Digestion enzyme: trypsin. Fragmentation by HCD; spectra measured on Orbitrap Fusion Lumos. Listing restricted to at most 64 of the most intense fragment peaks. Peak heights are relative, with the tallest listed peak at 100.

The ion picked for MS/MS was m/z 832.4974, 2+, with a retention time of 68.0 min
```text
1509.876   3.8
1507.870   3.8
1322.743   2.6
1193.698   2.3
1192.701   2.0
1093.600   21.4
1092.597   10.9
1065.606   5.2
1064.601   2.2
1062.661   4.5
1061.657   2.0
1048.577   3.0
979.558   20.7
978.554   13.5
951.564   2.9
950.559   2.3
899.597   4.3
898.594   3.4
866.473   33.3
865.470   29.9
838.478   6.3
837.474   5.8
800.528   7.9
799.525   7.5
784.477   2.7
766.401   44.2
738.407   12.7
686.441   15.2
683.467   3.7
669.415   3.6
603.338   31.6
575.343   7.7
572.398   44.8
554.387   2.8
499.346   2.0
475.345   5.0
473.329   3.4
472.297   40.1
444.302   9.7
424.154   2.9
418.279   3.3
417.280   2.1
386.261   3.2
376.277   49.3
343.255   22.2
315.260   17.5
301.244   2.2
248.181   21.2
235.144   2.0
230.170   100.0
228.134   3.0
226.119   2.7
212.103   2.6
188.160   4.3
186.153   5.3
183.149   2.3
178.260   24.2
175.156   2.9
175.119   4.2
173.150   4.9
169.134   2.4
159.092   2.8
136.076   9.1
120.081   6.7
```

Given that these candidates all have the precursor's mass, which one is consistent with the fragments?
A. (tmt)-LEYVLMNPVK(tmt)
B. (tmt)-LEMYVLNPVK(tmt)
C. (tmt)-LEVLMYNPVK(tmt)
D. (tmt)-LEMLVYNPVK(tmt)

B. Matched b and y ions stand at 9 for A, 15 for B, 9 for C and 11 for D.

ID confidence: firm, 99%
Identified fragments: 136.08 [Imm-Y], 212.10 [NP internal], 228.13 [LN internal], 230.17 [whole tag], 315.26 [a1], 343.26 [b1], 376.28 [y1], 424.15 [EMY internal], 444.30 [a2], 472.30 [b2], 475.35 [y2], 554.39 [y3-H2O], 572.40 [y3], 575.34 [a3], 603.34 [b3], 669.42 [y4-NH3], 686.44 [y4], 738.41 [a4], 766.40 [b4], 799.53 [y5], 837.47 [a5], 838.48 [a5 iso1], 865.47 [b5], 898.59 [y6], 950.56 [a6], 978.55 [b6], 1061.66 [y7], 1064.60 [a7], 1092.60 [b7], 1192.70 [y8], 1193.70 [y8 iso1]